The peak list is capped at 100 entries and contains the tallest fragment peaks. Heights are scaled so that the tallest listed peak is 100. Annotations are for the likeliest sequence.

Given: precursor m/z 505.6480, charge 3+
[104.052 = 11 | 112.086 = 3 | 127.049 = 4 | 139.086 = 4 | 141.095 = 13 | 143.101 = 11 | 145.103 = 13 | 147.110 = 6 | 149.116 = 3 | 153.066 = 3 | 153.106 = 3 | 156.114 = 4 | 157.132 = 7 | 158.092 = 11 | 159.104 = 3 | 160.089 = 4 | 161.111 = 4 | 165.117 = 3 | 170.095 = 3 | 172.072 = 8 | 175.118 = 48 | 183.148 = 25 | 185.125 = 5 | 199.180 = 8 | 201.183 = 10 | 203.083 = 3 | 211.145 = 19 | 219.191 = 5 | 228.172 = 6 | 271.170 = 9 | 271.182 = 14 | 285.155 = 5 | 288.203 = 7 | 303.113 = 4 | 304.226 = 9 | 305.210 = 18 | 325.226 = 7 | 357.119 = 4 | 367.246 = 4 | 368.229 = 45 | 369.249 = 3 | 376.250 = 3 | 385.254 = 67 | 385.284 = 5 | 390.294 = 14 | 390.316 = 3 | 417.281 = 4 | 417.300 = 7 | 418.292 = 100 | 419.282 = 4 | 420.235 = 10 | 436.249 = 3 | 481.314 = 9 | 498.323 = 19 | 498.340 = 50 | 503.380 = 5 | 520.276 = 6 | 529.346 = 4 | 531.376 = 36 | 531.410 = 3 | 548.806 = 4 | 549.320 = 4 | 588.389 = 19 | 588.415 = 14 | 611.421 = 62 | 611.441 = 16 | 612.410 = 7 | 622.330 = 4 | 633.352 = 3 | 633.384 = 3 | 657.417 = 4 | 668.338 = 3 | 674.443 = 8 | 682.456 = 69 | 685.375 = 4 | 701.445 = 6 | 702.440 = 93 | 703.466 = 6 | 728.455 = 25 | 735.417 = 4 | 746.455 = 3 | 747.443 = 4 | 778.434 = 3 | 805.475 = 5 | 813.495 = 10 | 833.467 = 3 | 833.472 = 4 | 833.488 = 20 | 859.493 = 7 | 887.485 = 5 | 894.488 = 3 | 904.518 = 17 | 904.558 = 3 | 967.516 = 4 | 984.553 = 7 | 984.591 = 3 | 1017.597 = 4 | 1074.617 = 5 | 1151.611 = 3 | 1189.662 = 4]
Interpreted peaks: 175.118 y1 +R, 288.203 y2 +L, 385.254 y3 +P, 498.340 y4 +L, 611.421 y5 +L, 682.456 y6 +A, 813.495 y7 +M, 984.553 y9 +GN, 549.320 y10^2 +I, 418.292 b1 +(itraq8)-L, 531.376 b2 +I, 588.389 b3 +G, 702.440 b4 +N, 833.488 b5 +M, 904.518 b6 +A, 1017.597 b7 +L, 158.092 y1-NH3, 271.170 y2-NH3, 368.229 y3-NH3, 481.314 y4-NH3, 967.516 y9-NH3, 887.485 b6-NH3, 390.294 a1, 503.380 a2, 674.443 a4, 157.132 internal-AL-CO, 172.072 internal-GN, 185.125 internal-AL, 203.083 internal-MA, 285.155 internal-IGN, 104.052 imm(M), 112.086 imm(R-NH3), 305.210 intact tag
Best match: (itraq8)-LIGNMALLPLR [near certain, 99%]
Monoisotopic mass: 1513.9321 Da
Precursor error: -6.6 ppm
Matched intensity: 65%
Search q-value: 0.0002
Source protein: Actin-related protein 2/3 complex subunit 3 (Arpc3, Q9JM76)
Location: 15-25
Protein's organism: Mus musculus
Precursor neutral mass: 1513.922 Da
Residues the ladder does not order: none

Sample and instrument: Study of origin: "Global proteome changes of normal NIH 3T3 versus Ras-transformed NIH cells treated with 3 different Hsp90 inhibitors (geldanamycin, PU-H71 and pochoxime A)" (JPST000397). Sample from Mus musculus. Sample details: material: cultured fibroblast cells; time: 24 h treatment; medium: DMEM with 10% fetal bovine serum; mixed in run: normal NIH-3T3 and Ras-transformed NIH-3T3 cells treated with vehicle (DMSO), geldanamycin, PU-H71 or pochoxime A. Cleavage enzyme: trypsin. Measurements were performed with TripleTOF 5600 as the instrument.